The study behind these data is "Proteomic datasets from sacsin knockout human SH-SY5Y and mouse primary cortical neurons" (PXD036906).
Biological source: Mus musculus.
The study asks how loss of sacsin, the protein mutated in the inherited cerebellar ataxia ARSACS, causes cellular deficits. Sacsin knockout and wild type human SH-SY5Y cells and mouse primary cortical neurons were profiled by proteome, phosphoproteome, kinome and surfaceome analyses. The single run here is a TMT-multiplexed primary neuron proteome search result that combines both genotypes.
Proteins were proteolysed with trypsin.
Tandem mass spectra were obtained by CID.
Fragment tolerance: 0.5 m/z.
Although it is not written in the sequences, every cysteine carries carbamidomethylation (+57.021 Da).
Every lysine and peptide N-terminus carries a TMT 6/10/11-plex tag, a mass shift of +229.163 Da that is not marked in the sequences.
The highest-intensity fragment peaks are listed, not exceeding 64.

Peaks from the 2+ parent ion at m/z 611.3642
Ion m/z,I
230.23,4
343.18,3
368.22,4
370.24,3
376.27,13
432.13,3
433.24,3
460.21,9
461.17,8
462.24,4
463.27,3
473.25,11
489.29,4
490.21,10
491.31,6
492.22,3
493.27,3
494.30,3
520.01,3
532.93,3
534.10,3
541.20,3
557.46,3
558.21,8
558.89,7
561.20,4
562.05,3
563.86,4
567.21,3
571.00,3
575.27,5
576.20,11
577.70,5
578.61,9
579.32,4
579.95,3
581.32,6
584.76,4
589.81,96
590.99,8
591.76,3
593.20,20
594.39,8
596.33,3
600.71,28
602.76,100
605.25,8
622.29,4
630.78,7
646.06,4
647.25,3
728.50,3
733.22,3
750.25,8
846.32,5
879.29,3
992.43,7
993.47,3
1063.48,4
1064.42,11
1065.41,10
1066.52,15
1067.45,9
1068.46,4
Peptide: GSSNASLK
Match confidence: 0.98
Other possibilities: n/a
Modified residues: only the fixed ones
Formula: C46[13C]8H94N12[15N]2O17
Calculated mass: 1220.7130 Da
Matched intensity: 26%
Bond coverage: 4 of 7
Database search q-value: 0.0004
Source protein: Phosphatidate phosphatase LPIN2 (Lpin2, Q99PI5)
Precursor neutral mass: 1220.714 Da
Residues whose order the peaks leave open: G1-N4
Ion assignments: [(376.27, "y1"), (489.29, "y2"), (576.20, "y3"), (575.27, "b4"), (733.22, "b6"), (846.32, "b7"), (433.24, "a3"), (602.76, "precursor-H2O²⁺")]